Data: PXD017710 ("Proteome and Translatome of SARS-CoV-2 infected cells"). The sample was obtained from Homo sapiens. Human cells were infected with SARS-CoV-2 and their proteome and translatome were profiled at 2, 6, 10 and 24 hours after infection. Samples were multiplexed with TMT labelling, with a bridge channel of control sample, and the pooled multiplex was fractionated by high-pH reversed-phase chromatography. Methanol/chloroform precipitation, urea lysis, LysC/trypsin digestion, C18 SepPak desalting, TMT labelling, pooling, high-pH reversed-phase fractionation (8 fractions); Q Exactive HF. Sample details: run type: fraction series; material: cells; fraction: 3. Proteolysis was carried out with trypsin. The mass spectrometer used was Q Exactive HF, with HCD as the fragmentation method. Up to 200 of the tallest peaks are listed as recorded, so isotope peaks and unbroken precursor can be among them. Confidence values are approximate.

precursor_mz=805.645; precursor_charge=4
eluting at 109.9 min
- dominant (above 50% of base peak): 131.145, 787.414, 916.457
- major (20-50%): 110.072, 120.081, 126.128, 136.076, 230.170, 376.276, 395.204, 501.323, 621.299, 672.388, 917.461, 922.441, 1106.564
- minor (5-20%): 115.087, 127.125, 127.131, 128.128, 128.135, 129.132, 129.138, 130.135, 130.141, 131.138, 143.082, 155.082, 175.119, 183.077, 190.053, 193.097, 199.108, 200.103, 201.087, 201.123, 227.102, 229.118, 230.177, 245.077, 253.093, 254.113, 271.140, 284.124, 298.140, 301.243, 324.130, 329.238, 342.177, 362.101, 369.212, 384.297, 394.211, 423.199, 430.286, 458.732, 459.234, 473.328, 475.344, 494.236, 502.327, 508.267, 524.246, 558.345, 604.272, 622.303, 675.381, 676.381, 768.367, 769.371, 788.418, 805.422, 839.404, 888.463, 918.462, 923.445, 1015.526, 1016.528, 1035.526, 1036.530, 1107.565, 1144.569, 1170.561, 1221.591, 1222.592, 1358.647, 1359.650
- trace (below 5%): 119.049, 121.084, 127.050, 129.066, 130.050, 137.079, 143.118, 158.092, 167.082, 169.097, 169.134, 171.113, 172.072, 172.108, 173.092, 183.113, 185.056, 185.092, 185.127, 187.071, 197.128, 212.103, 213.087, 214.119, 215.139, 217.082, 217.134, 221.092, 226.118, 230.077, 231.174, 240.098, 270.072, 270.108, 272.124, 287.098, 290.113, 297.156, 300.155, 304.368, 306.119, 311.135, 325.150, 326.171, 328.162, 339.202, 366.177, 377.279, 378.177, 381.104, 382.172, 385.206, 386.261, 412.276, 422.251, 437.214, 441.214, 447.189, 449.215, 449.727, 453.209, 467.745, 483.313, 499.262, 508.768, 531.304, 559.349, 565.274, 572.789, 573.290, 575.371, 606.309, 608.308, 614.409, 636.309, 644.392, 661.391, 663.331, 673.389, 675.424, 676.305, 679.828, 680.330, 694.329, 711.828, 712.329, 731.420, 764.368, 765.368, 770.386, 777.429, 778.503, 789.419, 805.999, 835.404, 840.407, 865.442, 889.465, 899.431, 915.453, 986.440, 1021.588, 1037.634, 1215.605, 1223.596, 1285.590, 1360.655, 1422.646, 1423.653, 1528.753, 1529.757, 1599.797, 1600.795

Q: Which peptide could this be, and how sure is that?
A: (tmt)-VTAGNDEVEAAAQAAGIHDAIM(ox)AFPEGYR, almost certain

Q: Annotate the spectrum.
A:
916.457,b7
131.145,tag reporter
787.414,b6
621.299,y5
110.072,immonium H
136.076,immonium Y
230.170,cleaved tag
126.128,tag reporter
917.461,b7 iso1
501.323,b3
120.081,immonium F
672.388,b5
922.441,y8-CH4SO
1106.564,y10-CH4SO
395.204,y3
558.345,b4
1221.591,y11-CH4SO
253.093,internal HD
229.118,internal EV
1358.647,y12-CH4SO
329.238,b1
129.138,tag reporter
839.404,y7
430.286,b2
129.132,tag reporter
175.119,y1
1015.526,b8
788.418,b6 iso1
130.135,tag reporter
200.103,internal AQ
127.125,tag reporter
1035.526,y9-CH4SO
128.128,tag reporter
131.138,tag reporter
245.077,internal DE
128.135,tag reporter
768.367,y6
130.141,tag reporter
127.131,tag reporter
888.463,a7
271.140,internal AAQ
1107.565,y10-CH4SO iso1
143.082,internal AA
1144.569,b9
923.445,y8-CH4SO iso1
1222.592,y11-CH4SO iso1
1359.650,y12-CH4SO iso1
622.303,y5 iso1
115.087,internal AA-CO
604.272,y5-NH3
201.087,internal EA
301.243,a1
1170.561,y10
918.462,b7 iso2
1016.528,b8 iso1
1036.530,y9-CH4SO iso1
342.177,internal AAAQ
155.082,internal TA-H2O
227.102,internal PE
201.123,internal EV-CO
284.124,internal PEG
324.130,internal HDA
502.327,b3 iso1
769.371,y6 iso1
193.097,internal GY-CO
199.108,internal PE-CO
473.328,a3
423.199,internal GIHD
524.246,y4
183.077,internal EA-H2O
254.113,y4-NH3^2
1599.797,y15-CH4SO
840.407,y7 iso1
483.313,b3-H2O
1422.646,y12
272.124,internal EAA
121.084,immonium F iso1
214.119,internal AAA
158.092,y1-NH3
129.066,internal AG
172.072,internal GN
679.828,y12-CH4SO^2
673.389,b5 iso1
1423.653,y12 iso1
185.127,internal AI
1529.757,y14-CH4SO iso1
1360.655,y12-CH4SO iso2
1285.590,y11
889.465,a7 iso1
300.155,internal VEA
173.092,internal TA
899.431,b7-NH3
231.174,cleaved tag iso1
366.177,internal IHD
559.349,b4 iso1
217.082,internal DE-CO
644.392,a5
711.828,y12^2
1528.753,y14-CH4SO
447.189,internal DAIM(ox)
986.440,y8
770.386,b6-NH3
230.077,internal ND
137.079,immonium Y iso1
378.177,y3-NH3
187.071,internal DA
437.214,internal IHDA
1215.605,b10
712.329,y12^2 iso1
1600.795,y15-CH4SO iso1
287.098,internal GND
412.276,b2-H2O
172.108,internal AQ-CO
680.330,y12-CH4SO^2 iso1
789.419,b6 iso2
1223.596,y11-CH4SO iso2
171.113,internal GI
143.118,internal GI-CO
328.162,internal QAAG
221.092,internal GY

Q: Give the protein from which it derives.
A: ATP-binding cassette sub-family B member 6 (ABCB6, Q9NP58), residues 689 to 717.

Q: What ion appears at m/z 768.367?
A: m/z 768.367 is assigned as y6, that is, the last 6 residues (FPEGYR), charge 1+.

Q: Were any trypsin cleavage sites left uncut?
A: No missed cleavages.

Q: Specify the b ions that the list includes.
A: b1, b2, b3, b4, b5, b6, b7, b8, b9 and b10.